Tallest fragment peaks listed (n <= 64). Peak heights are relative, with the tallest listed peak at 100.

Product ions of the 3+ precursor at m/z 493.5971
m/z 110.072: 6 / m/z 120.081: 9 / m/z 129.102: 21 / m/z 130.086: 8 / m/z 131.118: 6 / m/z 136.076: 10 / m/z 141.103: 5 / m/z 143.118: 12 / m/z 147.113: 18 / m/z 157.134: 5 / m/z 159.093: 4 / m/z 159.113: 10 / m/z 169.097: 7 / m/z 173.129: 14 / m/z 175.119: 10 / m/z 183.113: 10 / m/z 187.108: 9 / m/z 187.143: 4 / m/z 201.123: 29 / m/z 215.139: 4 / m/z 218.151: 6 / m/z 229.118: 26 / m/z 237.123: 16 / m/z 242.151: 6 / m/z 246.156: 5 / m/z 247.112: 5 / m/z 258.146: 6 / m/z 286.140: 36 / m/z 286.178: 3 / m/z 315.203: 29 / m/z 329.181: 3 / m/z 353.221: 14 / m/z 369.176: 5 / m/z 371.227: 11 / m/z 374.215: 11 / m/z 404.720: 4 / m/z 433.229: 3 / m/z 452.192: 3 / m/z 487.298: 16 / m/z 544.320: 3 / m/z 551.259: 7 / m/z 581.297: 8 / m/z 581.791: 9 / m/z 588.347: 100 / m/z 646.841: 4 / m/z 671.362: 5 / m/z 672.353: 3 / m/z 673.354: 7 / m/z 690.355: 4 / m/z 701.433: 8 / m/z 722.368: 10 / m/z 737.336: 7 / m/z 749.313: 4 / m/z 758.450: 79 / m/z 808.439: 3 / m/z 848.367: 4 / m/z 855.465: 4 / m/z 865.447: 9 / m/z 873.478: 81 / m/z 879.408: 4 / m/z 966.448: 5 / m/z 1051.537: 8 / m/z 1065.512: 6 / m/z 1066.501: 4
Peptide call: VSLQWGHQEVPAK (almost certain, 99%)
Modified residues: none; Matched intensity: 27%; Backbone bonds with an ion: 9 of 12; Order not fixed by the main ion series: L3-Q4, H7-E9
Peaks accounted for:
immonium H 110.07
y1-18 129.10
y1-17 130.09
y1 147.11
immonium W 159.09
a2 159.11
b2-18 169.10
b2 187.11
y2-17 201.12
y2 218.15
y3 315.20
int SLQ 329.18
y7^2 404.72
y8^2 433.23
int GHQE 452.19
y10-18^2 581.30
y10-17^2 581.79
y11^2 646.84
b6 671.36
y12^2 690.36
y7 808.44
y8 865.45
y9 1051.54
b9 1065.51

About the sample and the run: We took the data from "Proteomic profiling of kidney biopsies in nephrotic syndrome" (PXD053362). The specimen is from Homo sapiens. The enzyme used for digestion was trypsin. Data were collected with HCD fragmentation on Orbitrap Exploris 480.